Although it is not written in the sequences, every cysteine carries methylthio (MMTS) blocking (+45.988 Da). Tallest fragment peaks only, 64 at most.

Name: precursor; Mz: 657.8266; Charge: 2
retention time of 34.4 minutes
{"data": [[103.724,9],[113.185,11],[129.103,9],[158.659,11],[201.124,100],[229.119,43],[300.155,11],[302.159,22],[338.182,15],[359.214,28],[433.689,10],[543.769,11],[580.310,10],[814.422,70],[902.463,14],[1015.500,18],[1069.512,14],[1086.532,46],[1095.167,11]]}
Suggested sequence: DIANSPHELYR (prob. 99%)
Modifications: none
Chemical formula: C57H87N17O19
Theoretical neutral mass: 1313.6364 Da
Error: +1.7 ppm
Protein's organism: Mus musculus
Precursor neutral mass: 1313.639 Da
Order not shown by the fragments: D1-I2, N4-S5, P6-H7, E8-L9, Y10-R11
Annotated peaks:
a2: 201.124
b2: 229.119
b3: 300.155
y2: 338.182
y9^2: 543.769
y4: 580.310
y6: 814.422
y8: 1015.500
y9-17: 1069.512
y9: 1086.532

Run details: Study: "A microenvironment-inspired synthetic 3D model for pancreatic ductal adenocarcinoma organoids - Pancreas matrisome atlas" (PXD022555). Source species: Mus musculus. Conditions of this sample: strain: C57BL/6; material: pancreas; health: normal; extract: extracellular matrix proteins. The enzyme used for digestion was trypsin. Instrument used: Q Exactive HF-X.